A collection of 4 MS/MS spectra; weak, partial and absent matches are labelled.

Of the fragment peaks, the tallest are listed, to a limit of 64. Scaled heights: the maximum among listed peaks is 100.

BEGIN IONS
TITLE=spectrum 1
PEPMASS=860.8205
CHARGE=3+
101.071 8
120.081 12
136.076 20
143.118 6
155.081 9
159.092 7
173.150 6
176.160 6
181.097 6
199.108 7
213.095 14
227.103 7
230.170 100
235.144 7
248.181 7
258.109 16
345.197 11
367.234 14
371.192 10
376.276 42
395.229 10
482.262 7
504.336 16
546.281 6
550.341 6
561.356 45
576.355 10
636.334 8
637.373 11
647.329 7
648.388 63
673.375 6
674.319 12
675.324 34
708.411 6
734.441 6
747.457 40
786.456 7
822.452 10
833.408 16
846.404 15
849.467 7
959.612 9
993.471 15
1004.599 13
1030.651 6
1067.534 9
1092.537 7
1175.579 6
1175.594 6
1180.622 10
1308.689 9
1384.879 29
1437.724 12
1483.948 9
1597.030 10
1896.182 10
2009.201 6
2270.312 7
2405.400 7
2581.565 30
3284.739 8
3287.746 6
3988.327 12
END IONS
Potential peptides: unknown
Observed mass: 2579.440 Da

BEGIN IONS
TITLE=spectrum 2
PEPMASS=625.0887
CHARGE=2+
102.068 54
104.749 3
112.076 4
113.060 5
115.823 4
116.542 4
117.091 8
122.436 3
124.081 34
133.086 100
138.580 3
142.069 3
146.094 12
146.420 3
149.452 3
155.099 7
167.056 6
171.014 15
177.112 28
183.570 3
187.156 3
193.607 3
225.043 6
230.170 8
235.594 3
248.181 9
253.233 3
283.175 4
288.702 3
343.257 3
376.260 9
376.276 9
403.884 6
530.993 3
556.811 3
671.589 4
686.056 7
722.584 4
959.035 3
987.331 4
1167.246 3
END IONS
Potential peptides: not identified
Observed mass: 1248.163 Da

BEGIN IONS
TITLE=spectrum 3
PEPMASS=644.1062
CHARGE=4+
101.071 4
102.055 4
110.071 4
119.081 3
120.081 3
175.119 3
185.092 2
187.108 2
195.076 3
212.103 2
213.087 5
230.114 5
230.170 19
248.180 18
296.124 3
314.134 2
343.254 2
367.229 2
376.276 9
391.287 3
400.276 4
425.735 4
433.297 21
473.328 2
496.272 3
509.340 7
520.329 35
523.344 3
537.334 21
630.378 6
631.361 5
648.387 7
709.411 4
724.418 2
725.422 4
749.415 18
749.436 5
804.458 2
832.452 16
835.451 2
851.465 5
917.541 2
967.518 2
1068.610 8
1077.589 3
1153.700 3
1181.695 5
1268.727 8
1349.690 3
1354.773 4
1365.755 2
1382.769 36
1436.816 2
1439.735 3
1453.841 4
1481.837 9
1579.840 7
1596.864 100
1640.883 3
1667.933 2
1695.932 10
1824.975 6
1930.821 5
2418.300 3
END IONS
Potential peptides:
* [TMT6plex]-PHFFAEGLVLRQVNTDSGK[TMT6plex] [0.35]
* something else [0.65]
Observed mass: 2572.396 Da
Fragment ions: {"101.071": "imm(Q)", "102.055": "imm(E)", "110.071": "imm(H)", "120.081": "imm(F)", "230.170": "intact tag", "376.276": "y1+", "433.297": "y2+", "520.329": "y3+"}

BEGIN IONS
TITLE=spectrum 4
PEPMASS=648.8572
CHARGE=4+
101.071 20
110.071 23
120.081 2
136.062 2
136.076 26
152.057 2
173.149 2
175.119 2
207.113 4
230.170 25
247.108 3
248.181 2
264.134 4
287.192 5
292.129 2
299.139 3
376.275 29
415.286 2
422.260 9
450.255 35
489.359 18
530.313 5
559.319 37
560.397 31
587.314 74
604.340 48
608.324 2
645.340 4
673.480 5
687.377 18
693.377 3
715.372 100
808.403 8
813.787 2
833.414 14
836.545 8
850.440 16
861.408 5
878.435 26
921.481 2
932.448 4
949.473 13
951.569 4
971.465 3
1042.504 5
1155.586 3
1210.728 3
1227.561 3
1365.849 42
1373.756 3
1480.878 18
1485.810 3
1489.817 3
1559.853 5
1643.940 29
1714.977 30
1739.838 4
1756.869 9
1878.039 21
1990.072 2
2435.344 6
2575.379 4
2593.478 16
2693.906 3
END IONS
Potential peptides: no confident match
Observed mass: 2591.400 Da

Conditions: The sample was prepared from Homo sapiens. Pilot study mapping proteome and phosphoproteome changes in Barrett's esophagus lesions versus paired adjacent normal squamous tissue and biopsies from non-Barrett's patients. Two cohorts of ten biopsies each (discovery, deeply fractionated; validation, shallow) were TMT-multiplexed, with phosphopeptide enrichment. Proteins were subjected to digestion with trypsin. The mass spectrometer used for acquisition was Q Exactive HF-X. These are deconvoluted peaks, so an ion of higher charge, the precursor included, can appear at its 1+ m/z.